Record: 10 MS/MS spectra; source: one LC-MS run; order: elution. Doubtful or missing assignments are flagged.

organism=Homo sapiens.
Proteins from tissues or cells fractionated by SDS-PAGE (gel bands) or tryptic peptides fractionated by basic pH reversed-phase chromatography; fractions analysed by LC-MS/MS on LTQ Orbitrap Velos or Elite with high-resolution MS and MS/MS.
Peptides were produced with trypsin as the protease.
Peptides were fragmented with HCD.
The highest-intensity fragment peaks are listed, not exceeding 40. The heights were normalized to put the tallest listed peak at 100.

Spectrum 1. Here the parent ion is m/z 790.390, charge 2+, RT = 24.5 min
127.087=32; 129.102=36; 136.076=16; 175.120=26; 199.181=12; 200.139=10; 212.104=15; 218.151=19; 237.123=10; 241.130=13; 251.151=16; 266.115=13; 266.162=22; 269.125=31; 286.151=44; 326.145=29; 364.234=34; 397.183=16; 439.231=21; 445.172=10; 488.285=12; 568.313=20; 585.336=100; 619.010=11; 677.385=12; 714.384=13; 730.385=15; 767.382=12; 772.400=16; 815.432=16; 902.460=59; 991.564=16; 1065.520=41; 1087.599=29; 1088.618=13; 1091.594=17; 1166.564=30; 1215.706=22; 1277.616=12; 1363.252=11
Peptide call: (carb)-NKQTYSTEPNNLK [0.98]
Molecular formula: C66H106N20O25; Share of listed intensity explained: 57%; Backbone bonds with an ion: 8 of 12
Ion assignments: y5 585.336 | y8 902.460 | b2 286.151 | y9 1065.520 | y1-H2O 129.102 | b2-NH3 269.125 | y10 1166.564 | internal-PNN 326.145 | internal-PNNL 439.231 | y5-NH3 568.313 | b3-NH3 397.183 | y7 815.432 | imm. Y 136.076 | internal-PN 212.104 | y6 714.384 | y11-NH3 1277.616 | y4 488.285

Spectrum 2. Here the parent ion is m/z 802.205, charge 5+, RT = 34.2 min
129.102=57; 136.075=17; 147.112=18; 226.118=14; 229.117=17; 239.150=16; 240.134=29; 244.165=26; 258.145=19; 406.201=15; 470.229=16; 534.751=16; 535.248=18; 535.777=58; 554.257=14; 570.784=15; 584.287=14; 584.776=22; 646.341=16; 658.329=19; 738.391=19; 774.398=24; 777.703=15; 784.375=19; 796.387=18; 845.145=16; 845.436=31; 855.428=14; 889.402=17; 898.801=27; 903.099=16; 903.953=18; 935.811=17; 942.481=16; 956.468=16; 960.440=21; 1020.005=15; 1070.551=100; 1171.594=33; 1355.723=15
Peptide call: QKEKEDAQEVELQEGKVHSESDKAITPQAQEELQK [0.60]; else something else [0.40]
Ion assignments: y9 1070.551 | y9++ 535.777 | y1-H2O 129.102 | y10 1171.594 | y7 845.436 | b2-NH3 240.134 | y6 774.398 | b10-NH3++ 584.776 | y2-NH3 258.145 | b9-NH3++ 535.248 | y1 147.112 | internal-EV 229.117 | y5 646.341 | b2-H2O 239.150 | y8-NH3 956.468 | b8-H2O++ 470.229 | b9-H2O++ 534.751 | b7-H2O++ 406.201 | y12 1355.723 | y18++ 1020.005 | b10-H2O++ 584.287 | internal-PQ 226.118 | internal-PQAQE 554.257

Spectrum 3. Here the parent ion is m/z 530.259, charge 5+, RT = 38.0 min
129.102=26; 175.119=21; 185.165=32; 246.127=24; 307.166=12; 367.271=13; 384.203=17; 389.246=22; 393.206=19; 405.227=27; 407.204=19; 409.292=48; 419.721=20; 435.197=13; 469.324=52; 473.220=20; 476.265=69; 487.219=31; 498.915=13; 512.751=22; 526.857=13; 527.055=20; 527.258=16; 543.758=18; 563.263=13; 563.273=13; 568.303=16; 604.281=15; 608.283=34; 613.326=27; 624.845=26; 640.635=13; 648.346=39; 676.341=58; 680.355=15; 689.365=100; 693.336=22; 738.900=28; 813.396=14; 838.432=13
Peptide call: YRDAGLHC(cam)LELGHTGEAGPHAMVR [0.99]
Molecular formula: C112H175N37O34S2; Share of listed intensity explained: 53%; Backbone bonds with an ion: 16 of 23
Ion assignments: y4 476.265 | b6 676.341 | a6 648.346 | b10++ 608.283 | b8++ 487.219 | y5 613.326 | y3 405.227 | y10++ 512.751 | b12++ 693.336 | y1 175.119 | precursor-NH3^5 13C 527.055 | y8++ 419.721 | b7++ 407.204 | b9++ 543.758 | y7++ 384.203 | precursor-NH3^5 13C2 527.258 | b7 813.396 | y8 838.432 | b3 435.197 | b5 563.263 | y11++ 563.273 | precursor-NH3^5 526.857 | y5++ 307.166

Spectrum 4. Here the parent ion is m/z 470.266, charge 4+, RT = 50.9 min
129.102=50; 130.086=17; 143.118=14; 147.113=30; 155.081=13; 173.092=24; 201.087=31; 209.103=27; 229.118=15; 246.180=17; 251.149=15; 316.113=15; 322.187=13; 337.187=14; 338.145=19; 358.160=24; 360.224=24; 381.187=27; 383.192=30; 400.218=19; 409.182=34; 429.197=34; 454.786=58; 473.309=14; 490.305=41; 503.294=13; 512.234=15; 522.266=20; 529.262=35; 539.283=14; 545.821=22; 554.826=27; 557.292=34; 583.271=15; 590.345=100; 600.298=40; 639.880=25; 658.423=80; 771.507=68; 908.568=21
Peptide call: (carb)-KLDEAVAEAHLGKLNVK [0.99]
Molecular formula: C82H140N24O26; Share of listed intensity explained: 87%; Backbone bonds with an ion: 13 of 16
Ion assignments: y11++ 590.345 | y6 658.423 | y7 771.507 | y8++ 454.786 | y1-H2O 129.102 | y9++ 490.305 | b5 600.298 | b4 529.262 | internal-LDEA 429.197 | internal-AEAH 409.182 | internal-EA 201.087 | b3-NH3 383.192 | y1 147.113 | y10++ 554.826 | internal-AH 209.103 | y12++ 639.880 | internal-LDE 358.160 | internal-EA-CO 173.092 | y3 360.224 | y10-H2O++ 545.821 | y8 908.568 | internal-EAH 338.145 | b3 400.218 | y2 246.180 | y1-NH3 130.086 | internal-LD 229.118 | b5-NH3 583.271 | internal-DEA 316.113 | b4-NH3 512.234 | internal-HL 251.149 | y4 473.309 | internal-AHL 322.187

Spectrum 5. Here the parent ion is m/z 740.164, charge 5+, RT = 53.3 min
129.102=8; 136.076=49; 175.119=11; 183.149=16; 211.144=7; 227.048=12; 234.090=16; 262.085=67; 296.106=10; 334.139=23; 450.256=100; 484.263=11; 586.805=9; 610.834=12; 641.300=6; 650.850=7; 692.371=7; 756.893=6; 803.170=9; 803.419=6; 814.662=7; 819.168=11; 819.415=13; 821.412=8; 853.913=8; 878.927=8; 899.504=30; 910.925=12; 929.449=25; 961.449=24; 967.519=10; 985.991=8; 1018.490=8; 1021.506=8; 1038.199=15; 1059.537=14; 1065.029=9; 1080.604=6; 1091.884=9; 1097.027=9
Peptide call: TC(cam)YPLESRPSLSLGTITDEEM(ox)KTGDPQETLRR [0.90]
Molecular formula: C154H254N44O57S2; Share of listed intensity explained: 65%; Backbone bonds with an ion: 9 of 31
Ion assignments: y7++ 450.256 | b2 262.085 | imm. Y 136.076 | y7 899.504 | y16-CH4SO++ 929.449 | y16++ 961.449 | internal-PL-CO 183.149 | a2 234.090 | y15++ 910.925 | y1 175.119 | y10++ 586.805 | y19-CH4SO++ 1065.029 | y19++ 1097.027 | y15-CH4SO++ 878.927 | y27+++ 1021.506 | internal-PL 211.144 | y11++ 650.850 | y16+++ 641.300

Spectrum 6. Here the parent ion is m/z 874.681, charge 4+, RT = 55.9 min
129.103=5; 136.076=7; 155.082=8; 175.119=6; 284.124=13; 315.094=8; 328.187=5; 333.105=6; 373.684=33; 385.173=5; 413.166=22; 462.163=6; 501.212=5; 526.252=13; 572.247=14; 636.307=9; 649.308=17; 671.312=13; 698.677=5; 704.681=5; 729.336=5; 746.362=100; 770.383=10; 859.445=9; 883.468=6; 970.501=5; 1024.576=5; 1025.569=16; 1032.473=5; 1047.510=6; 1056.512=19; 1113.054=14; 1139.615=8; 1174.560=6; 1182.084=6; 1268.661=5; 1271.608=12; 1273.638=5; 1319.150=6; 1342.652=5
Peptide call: EAYHAVVLSYGAEDHRALEIPGEELPGVC(cam)SAR [0.90]
Molecular formula: C152H235N43O50S; Share of listed intensity explained: 79%; Backbone bonds with an ion: 14 of 31
Ion assignments: y7 746.362 | y7++ 373.684 | internal-PGEE 413.166 | b19++ 1056.512 | y6 649.308 | b20++ 1113.054 | b5 572.247 | internal-PGEEL 526.252 | b6 671.312 | internal-PGE 284.124 | y12 1271.608 | b7 770.383 | y12++ 636.307 | y8 859.445 | internal-PG 155.082 | imm. Y 136.076 | y1 175.119 | y11 1174.560 | b19-H2O++ 1047.510 | y22++ 1182.084 | b8 883.468 | b9 970.501 | b4 501.212 | y7-NH3 729.336 | b19+++ 704.681

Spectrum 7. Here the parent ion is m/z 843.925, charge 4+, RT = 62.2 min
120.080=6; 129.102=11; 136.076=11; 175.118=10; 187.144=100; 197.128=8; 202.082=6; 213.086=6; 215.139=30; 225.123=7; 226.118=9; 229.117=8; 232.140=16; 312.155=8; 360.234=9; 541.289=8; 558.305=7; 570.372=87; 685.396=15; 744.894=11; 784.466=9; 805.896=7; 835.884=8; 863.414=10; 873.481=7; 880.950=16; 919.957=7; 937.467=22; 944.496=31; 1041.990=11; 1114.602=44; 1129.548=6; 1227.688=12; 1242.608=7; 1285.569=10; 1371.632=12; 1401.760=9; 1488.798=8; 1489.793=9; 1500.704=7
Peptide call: TLEDAALREENEQLSNASSSIGLC(cam)VDPLKGR [0.99]
Molecular formula: C139H234N42O53S; Share of listed intensity explained: 70%; Backbone bonds with an ion: 14 of 30
Ion assignments: a2 187.144 | y5 570.372 | y10 1114.602 | y8 944.496 | b2 215.139 | y2 232.140 | y17++ 880.950 | y6 685.396 | b12 1371.632 | y11 1227.688 | y14++ 744.894 | y1 175.118 | y13 1401.760 | y3 360.234 | y7 784.466 | b2-H2O 197.128 | internal-VDP 312.155 | internal-SN 202.082 | internal-DP 213.086

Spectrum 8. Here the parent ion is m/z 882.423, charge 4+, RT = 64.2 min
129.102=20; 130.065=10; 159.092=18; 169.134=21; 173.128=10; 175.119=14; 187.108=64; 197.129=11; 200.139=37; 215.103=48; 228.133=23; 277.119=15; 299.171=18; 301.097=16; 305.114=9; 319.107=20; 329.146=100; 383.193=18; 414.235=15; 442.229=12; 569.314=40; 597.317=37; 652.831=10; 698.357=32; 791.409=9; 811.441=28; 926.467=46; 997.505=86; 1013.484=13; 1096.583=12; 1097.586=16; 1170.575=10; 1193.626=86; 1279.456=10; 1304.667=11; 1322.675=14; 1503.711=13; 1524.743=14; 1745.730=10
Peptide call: DVNLASC(cam)AADGSVKLWSLDSDEPVADIEGHTVR [0.90]
Molecular formula: C149H236N42O55S; Share of listed intensity explained: 87%; Backbone bonds with an ion: 13 of 32
Ion assignments: b3 329.146 | y11 1193.626 | y9 997.505 | a2 187.108 | b2 215.103 | y8 926.467 | y5 569.314 | internal-NL-CO 200.139 | y11++ 597.317 | y6 698.357 | y7 811.441 | internal-NL 228.133 | internal-PV-CO 169.134 | internal-ASC(cam) 319.107 | internal-PVAD 383.193 | imm. W 159.092 | internal-NLA 299.171 | internal-ASC(cam)-H2O 301.097 | y10 13C 1097.586 | a4 414.235 | y1 175.119 | y12 1322.675 | y18++ 1013.484 | y10 1096.583 | b4 442.229 | y12-H2O 1304.667 | internal-PV 197.129 | y12-H2O++ 652.831

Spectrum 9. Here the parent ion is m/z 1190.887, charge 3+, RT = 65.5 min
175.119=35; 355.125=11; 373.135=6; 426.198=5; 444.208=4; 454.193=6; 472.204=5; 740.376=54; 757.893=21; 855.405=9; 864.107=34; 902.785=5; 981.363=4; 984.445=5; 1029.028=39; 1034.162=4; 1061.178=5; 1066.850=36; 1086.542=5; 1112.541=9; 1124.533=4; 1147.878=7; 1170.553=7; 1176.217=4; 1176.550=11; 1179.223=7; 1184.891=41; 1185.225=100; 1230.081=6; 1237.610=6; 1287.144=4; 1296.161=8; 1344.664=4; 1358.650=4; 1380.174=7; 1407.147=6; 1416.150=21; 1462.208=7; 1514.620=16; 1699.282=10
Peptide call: EAGDVC(cam)YADVYRDGTGVVEFVRKEDMTYAVR [0.90]
Molecular formula: C154H236N42O52S2; Share of listed intensity explained: 74%; Backbone bonds with an ion: 12 of 30
Ion assignments: precursor-NH3+++ 1185.225 | y6 740.376 | precursor-H2O+++ 1184.891 | y18++ 1029.028 | y1 175.119 | b25++ 1416.150 | y12++ 757.893 | b13 1514.620 | b4-H2O 355.125 | y7 855.405 | y9 1112.541 | y24-NH3++ 1380.174 | y30+++ 1147.878 | b4 373.135 | b5-H2O 454.193 | y21-NH3++ 1237.610 | b25-H2O++ 1407.147 | y19++ 1086.542 | b5 472.204 | y8 984.445 | b9 981.363 | b24++ 1358.650 | a5 444.208 | y23-NH3++ 1344.664 | y22-NH3++ 1287.144

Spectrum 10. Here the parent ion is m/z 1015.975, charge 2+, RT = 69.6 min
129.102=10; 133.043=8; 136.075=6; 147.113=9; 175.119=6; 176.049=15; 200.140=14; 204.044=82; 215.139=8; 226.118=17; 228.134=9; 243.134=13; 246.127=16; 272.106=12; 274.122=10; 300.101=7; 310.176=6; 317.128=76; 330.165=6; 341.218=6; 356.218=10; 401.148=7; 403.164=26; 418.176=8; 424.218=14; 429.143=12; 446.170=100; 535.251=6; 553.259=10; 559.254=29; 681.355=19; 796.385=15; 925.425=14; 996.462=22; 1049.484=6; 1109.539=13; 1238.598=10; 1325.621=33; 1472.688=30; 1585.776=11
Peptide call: (carb)-C(cam)LELFSELAEDKENYK [0.99]
Molecular formula: C88H135N21O32S; Share of listed intensity explained: 80%; Backbone bonds with an ion: 15 of 15
Ion assignments: b3 446.170 | b1 204.044 | b2 317.128 | y11 1325.621 | y12 1472.688 | b4 559.254 | y8 996.462 | y5 681.355 | y6 796.385 | a1 176.049 | y3 424.218 | y7 925.425 | y9 1109.539 | internal-LE 243.134 | y13 1585.776 | y1-H2O 129.102 | y4 553.259 | y10 1238.598 | internal-LEL 356.218 | y1 147.113 | a3 418.176 | imm. C(cam) 133.043 | internal-LE-CO 215.139 | y2 310.176 | y4-H2O 535.251 | internal-SEL 330.165 | imm. Y 136.075